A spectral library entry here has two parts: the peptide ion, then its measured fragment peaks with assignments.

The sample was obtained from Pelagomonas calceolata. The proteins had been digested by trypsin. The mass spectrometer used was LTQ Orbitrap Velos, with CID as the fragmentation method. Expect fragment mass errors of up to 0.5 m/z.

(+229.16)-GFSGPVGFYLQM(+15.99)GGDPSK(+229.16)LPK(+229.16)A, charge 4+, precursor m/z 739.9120
  m/z 490.0 (I=1125)
  m/z 511.4 (I=2663)
  m/z 544.4 (I=3152) <y3>
  m/z 545.3 (I=929) <y3 M+1>
  m/z 568.6 (I=811) <y12(3+)>
  m/z 571.4 (I=1371)
  m/z 580.4 (I=732)
  m/z 597.3 (I=1504)
  m/z 598.4 (I=699)
  m/z 600.3 (I=4936) <y7(2+) or y13-H2O(3+)>
  m/z 606.4 (I=1012) <y13(3+)>
  m/z 625.7 (I=1819)
  m/z 627.7 (I=753)
  m/z 628.6 (I=526)
  m/z 655.6 (I=1050)
  m/z 657.5 (I=1144) <y4>
  m/z 660.6 (I=829) <y14(3+)>
  m/z 666.9 (I=542)
  m/z 673.4 (I=732)
  m/z 682.1 (I=953)
  m/z 685.7 (I=896)
  m/z 699.3 (I=532)
  m/z 711.0 (I=574)
  m/z 714.9 (I=3618) <y10(2+)>
  m/z 750.8 (I=1684)
  m/z 754.5 (I=646)
  m/z 761.5 (I=734)
  m/z 762.5 (I=837)
  m/z 766.0 (I=2851)
  m/z 767.4 (I=3108)
  m/z 768.4 (I=1163)
  m/z 774.5 (I=994) <b6>
  m/z 779.2 (I=687)
  m/z 787.8 (I=547)
  m/z 788.6 (I=4624)
  m/z 790.1 (I=556)
  m/z 796.5 (I=984)
  m/z 799.7 (I=546)
  m/z 805.4 (I=1949)
  m/z 822.7 (I=522) <b14(2+)>
  m/z 831.6 (I=622) <b7>
  m/z 843.7 (I=898)
  m/z 849.6 (I=516)
  m/z 852.4 (I=3325) <y12(2+)>
  m/z 870.9 (I=680)
  m/z 876.8 (I=1321)
  m/z 880.1 (I=937) <b15(2+)>
  m/z 882.1 (I=629)
  m/z 908.7 (I=749) <y13(2+)>
  m/z 909.5 (I=613)
  m/z 911.1 (I=942)
  m/z 928.5 (I=718) <b16(2+)>
  m/z 929.3 (I=810)
  m/z 930.4 (I=917)
  m/z 934.3 (I=873)
  m/z 935.2 (I=9999)
  m/z 970.1 (I=3213)
  m/z 978.5 (I=1221) <b8>
  m/z 982.6 (I=521)
  m/z 1018.2 (I=1005)
  m/z 1019.2 (I=629)
  m/z 1125.6 (I=1311)
  m/z 1141.5 (I=664)
  m/z 1172.9 (I=578)
How sure: confident

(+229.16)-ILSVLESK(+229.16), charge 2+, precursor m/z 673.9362
  m/z 230.1 (I=7612)
  m/z 315.3 (I=4253) <a1>
  m/z 342.2 (I=1614)
  m/z 343.3 (I=8354) <b1>
  m/z 344.2 (I=1186)
  m/z 376.3 (I=3642) <y1>
  m/z 456.4 (I=5942) <b2>
  m/z 457.4 (I=1601) <b2 M+1>
  m/z 463.3 (I=8344) <y2>
  m/z 464.3 (I=1774) <y2 M+1>
  m/z 504.3 (I=1218)
  m/z 525.5 (I=1476) <b3-H2O>
  m/z 532.6 (I=1938)
  m/z 534.4 (I=1760)
  m/z 543.4 (I=7177) <b3>
  m/z 544.5 (I=2334) <b3 M+1>
  m/z 555.8 (I=1183)
  m/z 560.4 (I=1102)
  m/z 568.6 (I=1186)
  m/z 571.5 (I=1477)
  m/z 572.5 (I=1706)
  m/z 574.4 (I=1147) <y3-H2O>
  m/z 592.4 (I=5859) <y3>
  m/z 593.4 (I=1770) <y3 M+1>
  m/z 596.6 (I=1824)
  m/z 614.8 (I=1323)
  m/z 617.7 (I=1233)
  m/z 624.5 (I=4289) <b4-H2O>
  m/z 627.5 (I=1412)
  m/z 637.0 (I=1682)
  m/z 637.9 (I=1120)
  m/z 641.6 (I=1560)
  m/z 642.5 (I=4428) <b4>
  m/z 643.5 (I=3879)
  m/z 645.6 (I=1312)
  m/z 646.7 (I=1473)
  m/z 705.5 (I=9999) <y4>
  m/z 706.6 (I=2737) <y4 M+1>
  m/z 716.9 (I=1369)
  m/z 719.5 (I=1272)
  m/z 755.7 (I=4470) <b5>
  m/z 756.7 (I=1632) <b5 M+1>
  m/z 783.6 (I=1233)
  m/z 784.6 (I=1232)
  m/z 804.6 (I=5483) <y5>
  m/z 805.6 (I=1691) <y5 M+1>
  m/z 822.5 (I=1189)
  m/z 873.6 (I=1301) <y6-H2O>
  m/z 882.5 (I=1675)
  m/z 884.7 (I=4704) <b6>
  m/z 885.7 (I=2367) <b6 M+1>
  m/z 891.7 (I=8319) <y6>
  m/z 892.6 (I=3518) <y6 M+1>
  m/z 953.7 (I=1129) <b7-H2O>
  m/z 971.7 (I=1278) <b7>
  m/z 1004.7 (I=7968) <y7>
  m/z 1005.8 (I=3750) <y7 M+1>
  m/z 1117.8 (I=1632)
  m/z 1188.9 (I=2759)
  m/z 1189.9 (I=4577)
  m/z 1190.9 (I=3833)
  m/z 1191.9 (I=2719)
  m/z 1192.9 (I=3105)
  m/z 1193.9 (I=1124)
How sure: confident

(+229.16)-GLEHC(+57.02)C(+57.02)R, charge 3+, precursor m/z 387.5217
  m/z 175.1 (I=2737) <y1>
  m/z 223.6 (I=1119)
  m/z 230.1 (I=3381)
  m/z 237.1 (I=1237)
  m/z 248.1 (I=2883)
  m/z 251.1 (I=828)
  m/z 263.2 (I=4150)
  m/z 272.2 (I=943)
  m/z 273.2 (I=1151)
  m/z 275.0 (I=2351)
  m/z 279.1 (I=748)
  m/z 287.1 (I=1068) <b1>
  m/z 292.9 (I=2505)
  m/z 293.9 (I=1706)
  m/z 299.2 (I=757)
  m/z 304.1 (I=1153)
  m/z 308.1 (I=2274)
  m/z 310.7 (I=1237)
  m/z 311.9 (I=859)
  m/z 316.6 (I=3281) <y4(2+)>
  m/z 317.4 (I=835)
  m/z 324.9 (I=870)
  m/z 329.8 (I=1223)
  m/z 333.9 (I=3112) <b4(2+)>
  m/z 335.0 (I=2345)
  m/z 342.1 (I=1437)
  m/z 343.3 (I=1994)
  m/z 344.2 (I=2113)
  m/z 345.2 (I=2230)
  m/z 350.1 (I=875)
  m/z 351.0 (I=1011)
  m/z 352.0 (I=1120)
  m/z 353.1 (I=839)
  m/z 356.1 (I=1124)
  m/z 357.1 (I=847)
  m/z 358.0 (I=783)
  m/z 358.9 (I=2036)
  m/z 360.6 (I=1684)
  m/z 362.1 (I=847)
  m/z 400.3 (I=2098) <b2>
  m/z 401.3 (I=922)
  m/z 409.0 (I=1597)
  m/z 417.2 (I=1016)
  m/z 428.3 (I=787)
  m/z 429.2 (I=924)
  m/z 443.0 (I=733)
  m/z 457.2 (I=1324)
  m/z 465.9 (I=817)
  m/z 471.3 (I=1064)
  m/z 473.3 (I=1797)
  m/z 479.1 (I=1075)
  m/z 480.0 (I=994)
  m/z 492.2 (I=771)
  m/z 493.6 (I=8197) <b6(2+)>
  m/z 495.1 (I=8232) <y3>
  m/z 496.2 (I=1277) <y3 M+1>
  m/z 497.2 (I=1231)
  m/z 501.3 (I=5097) <a3>
  m/z 502.6 (I=9999)
  m/z 504.1 (I=798)
  m/z 529.3 (I=5629) <b3>
  m/z 530.3 (I=1135) <b3 M+1>
  m/z 544.3 (I=825)
  m/z 632.3 (I=721) <y4>
How sure: confident

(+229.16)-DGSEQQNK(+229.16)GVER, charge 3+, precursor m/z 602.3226
  m/z 174.9 (I=354)
  m/z 230.1 (I=1071)
  m/z 345.2 (I=1172) <b1>
  m/z 402.3 (I=468) <b2>
  m/z 409.3 (I=456) <y5(2+)>
  m/z 437.5 (I=393)
  m/z 443.2 (I=380) <y4-NH3>
  m/z 456.7 (I=356)
  m/z 458.0 (I=479)
  m/z 460.1 (I=533)
  m/z 471.3 (I=432) <b3-H2O>
  m/z 489.3 (I=898) <b3>
  m/z 490.4 (I=505)
  m/z 514.9 (I=519)
  m/z 516.7 (I=564)
  m/z 529.9 (I=626)
  m/z 538.8 (I=586)
  m/z 539.9 (I=980)
  m/z 543.8 (I=419)
  m/z 547.6 (I=586)
  m/z 548.8 (I=648)
  m/z 556.7 (I=354)
  m/z 557.8 (I=530)
  m/z 558.6 (I=371)
  m/z 561.0 (I=1539)
  m/z 562.2 (I=581)
  m/z 563.4 (I=796)
  m/z 565.7 (I=421)
  m/z 566.8 (I=867)
  m/z 570.0 (I=1888)
  m/z 571.1 (I=591)
  m/z 572.0 (I=474)
  m/z 572.9 (I=468)
  m/z 576.7 (I=403)
  m/z 618.3 (I=1543) <b4>
  m/z 659.4 (I=539)
  m/z 664.7 (I=537)
  m/z 673.7 (I=1284) <b8(2+)>
  m/z 693.6 (I=547)
  m/z 701.9 (I=1322) <b9(2+)>
  m/z 702.6 (I=843)
  m/z 722.2 (I=512)
  m/z 731.0 (I=3195) <y11(2+)>
  m/z 731.7 (I=1666)
  m/z 737.7 (I=1252)
  m/z 746.4 (I=726) <b5>
  m/z 751.6 (I=820) <b10(2+)>
  m/z 752.4 (I=442)
  m/z 788.5 (I=1073)
  m/z 789.3 (I=657)
  m/z 802.0 (I=681)
  m/z 806.4 (I=413)
  m/z 807.4 (I=724)
  m/z 814.8 (I=457)
  m/z 815.5 (I=1483)
  m/z 816.2 (I=5009) <b11(2+)>
  m/z 817.3 (I=1929)
  m/z 823.1 (I=552)
  m/z 823.7 (I=1186)
  m/z 824.7 (I=9999)
  m/z 825.9 (I=5165)
  m/z 826.8 (I=1598)
  m/z 839.5 (I=419)
  m/z 1029.6 (I=367)
How sure: confident